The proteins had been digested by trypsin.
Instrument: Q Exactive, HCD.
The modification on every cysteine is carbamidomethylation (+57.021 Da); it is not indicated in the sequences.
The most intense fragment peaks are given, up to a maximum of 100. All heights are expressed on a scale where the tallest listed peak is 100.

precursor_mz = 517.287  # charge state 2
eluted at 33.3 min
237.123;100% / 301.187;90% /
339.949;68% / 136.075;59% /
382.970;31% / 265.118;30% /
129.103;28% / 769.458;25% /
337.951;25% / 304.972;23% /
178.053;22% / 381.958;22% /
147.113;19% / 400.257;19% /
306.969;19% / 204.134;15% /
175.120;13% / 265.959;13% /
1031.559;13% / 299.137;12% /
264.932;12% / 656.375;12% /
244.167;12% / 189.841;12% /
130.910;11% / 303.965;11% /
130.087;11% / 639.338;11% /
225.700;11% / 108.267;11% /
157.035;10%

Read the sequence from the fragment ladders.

The neutral mass calculated from the precursor m/z 517.287 and charge 2+ is 1032.559 Da.

y ladder (C-terminus first), start = water + proton (19.018):
y1 147.113: +128.095 = K
y2 204.134: +57.021 = G
y3 301.187: +97.053 = P
y4 400.257: +99.070 = V
y6 656.375: +256.118 = maybe Q + Q
y7 769.458: +113.083 = L/I
Delta mass, final y ion to intact peptide (MH+): 264.11 = maybe T + Y; order not shown

Reading, N- to C-terminus: [264.11]L[256.118]VPGK (unresolved stretches are given as masses). L = Leu or Ile.

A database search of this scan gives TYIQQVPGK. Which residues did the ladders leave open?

The gap of 264.11 is TY, calculated 264.111.
The gap of 256.118 is QQ, calculated 256.117.
Peptide mass: 1032.560 Da (calculated).

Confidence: 0.99
What each peak is: 147.113 [y(1)], 204.134 [y(2)], 301.187 [y(3)], 400.257 [y(4)], 656.375 [y(6)], 769.458 [y(7)], 265.118 [b(2)], 129.103 [y(1)-H2O], 130.087 [y(1)-NH3], 639.338 [y(6)-NH3], 237.123 [a(2)], 136.075 [immonium Y]